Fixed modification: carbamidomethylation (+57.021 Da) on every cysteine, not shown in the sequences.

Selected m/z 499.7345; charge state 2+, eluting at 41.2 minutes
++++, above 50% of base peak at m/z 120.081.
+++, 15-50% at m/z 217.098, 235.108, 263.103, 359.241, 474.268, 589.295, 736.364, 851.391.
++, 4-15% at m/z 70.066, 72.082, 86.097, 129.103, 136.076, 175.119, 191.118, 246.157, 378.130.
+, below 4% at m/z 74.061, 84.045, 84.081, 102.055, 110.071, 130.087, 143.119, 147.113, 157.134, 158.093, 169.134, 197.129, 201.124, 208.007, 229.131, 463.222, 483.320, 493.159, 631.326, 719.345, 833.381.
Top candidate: FDFDDIAR
Certainty: confident
Elemental formula: C45H63N11O15 | Theoretical neutral mass: 997.4505 Da | Cleavages seen: 7 of 7 | Order not fixed by the main ion series: none
Fragment annotation: 86.097 Imm-L/I, 120.081 Imm-F, 158.093 y1-NH3+, 175.119 y1+, 229.131 y2-NH3+, 235.108 a2+, 246.157 y2+, 263.103 b2+, 359.241 y3+, 378.130 int. DFD, 474.268 y4+, 493.159 int. DFDD, 589.295 y5+, 736.364 y6+, 833.381 y7-H2O+, 851.391 y7+

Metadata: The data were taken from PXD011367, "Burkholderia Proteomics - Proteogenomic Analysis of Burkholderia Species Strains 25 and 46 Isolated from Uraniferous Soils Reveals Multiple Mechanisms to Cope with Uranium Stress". organism=Burkholderia sp. H5.7(2011). Conditions of this sample: strain: SRS-46; genome: SAMN08567954; material: cells; treatment: uranyl nitrate; dose: 1000 µM uranium; time: 1 day; medium: 4 M medium with 0.04% yeast extract. The enzyme used for digestion was trypsin. The spectra were recorded on Q Exactive.